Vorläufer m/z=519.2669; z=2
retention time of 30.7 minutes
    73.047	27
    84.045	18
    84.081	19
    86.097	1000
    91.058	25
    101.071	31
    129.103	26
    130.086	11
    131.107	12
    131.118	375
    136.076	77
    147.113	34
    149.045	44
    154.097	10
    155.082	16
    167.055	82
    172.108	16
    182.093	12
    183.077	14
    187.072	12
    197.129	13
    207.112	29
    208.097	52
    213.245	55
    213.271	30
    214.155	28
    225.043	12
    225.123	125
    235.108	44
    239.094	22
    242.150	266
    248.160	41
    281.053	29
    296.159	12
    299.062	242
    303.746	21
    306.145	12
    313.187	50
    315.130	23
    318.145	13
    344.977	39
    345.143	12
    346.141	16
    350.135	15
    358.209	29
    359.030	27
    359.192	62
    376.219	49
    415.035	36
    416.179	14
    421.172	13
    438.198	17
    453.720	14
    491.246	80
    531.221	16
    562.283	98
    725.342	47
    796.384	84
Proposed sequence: LQAYADQTK
Match confidence: confident
Other possibilities: none in contention
Modifications: none
Formula: C45H72N12O16
Precursor error: +0.3 ppm
Protein match: Exopolysaccharide export protein/domain GumC/Wzc1 (GumC) (R53137_KAKDMLNK_00104, A0ABN9YNG7)
Position in protein: 2026-2034
Measured neutral mass: 1036.519 Da
Order not fixed by the main ion series: L1-Q2
Fragment matches:
    73.047	27 <n/a>
    84.045	18 <immonium Q-NH3>
    84.081	19 <immonium K-NH3>
    86.097	1000 <immonium L/I>
    91.058	25 <n/a>
    101.071	31 <immonium Q>
    129.103	26 <y1-H2O>
    130.086	11 <y1-NH3>
    131.107	12 <n/a>
    131.118	375 <n/a>
    136.076	77 <immonium Y>
    147.113	34 <y1>
    149.045	44 <n/a>
    154.097	10 <n/a>
    155.082	16 <n/a>
    167.055	82 <n/a>
    172.108	16 <n/a>
    182.093	12 <n/a>
    183.077	14 <n/a>
    187.072	12 <AD internal>
    197.129	13 <n/a>
    207.112	29 <AY-CO internal>
    208.097	52 <n/a>
    213.245	55 <n/a>
    213.271	30 <n/a>
    214.155	28 <a2>
    225.043	12 <n/a>
    225.123	125 <b2-NH3>
    235.108	44 <AY internal>
    239.094	22 <n/a>
    242.150	266 <b2>
    248.160	41 <y2>
    281.053	29 <n/a>
    296.159	12 <b3-NH3>
    299.062	242 <n/a>
    303.746	21 <n/a>
    306.145	12 <AYA internal>
    313.187	50 <b3>
    315.130	23 <ADQ internal>
    318.145	13 <n/a>
    344.977	39 <n/a>
    345.143	12 <DQT internal>
    346.141	16 <n/a>
    350.135	15 <YAD internal>
    358.209	29 <y3-H2O>
    359.030	27 <n/a>
    359.192	62 <y3-NH3>
    376.219	49 <y3>
    415.035	36 <n/a>
    416.179	14 <ADQT internal>
    421.172	13 <AYAD internal>
    438.198	17 <n/a>
    453.720	14 <y8-H2O++>
    491.246	80 <y4>
    531.221	16 <n/a>
    562.283	98 <y5>
    725.342	47 <y6>
    796.384	84 <y7>

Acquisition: The specimen is from Fructobacillus tropaeoli. The sample: strain: CRL 2034; material: cell-free extract; medium: MRSf; time: 24 h growth; extract: size-exclusion chromatography selenium peak fraction, trypsin digest. Proteins were cut into peptides with trypsin. Instrument: Q Exactive HF; fragmentation: HCD.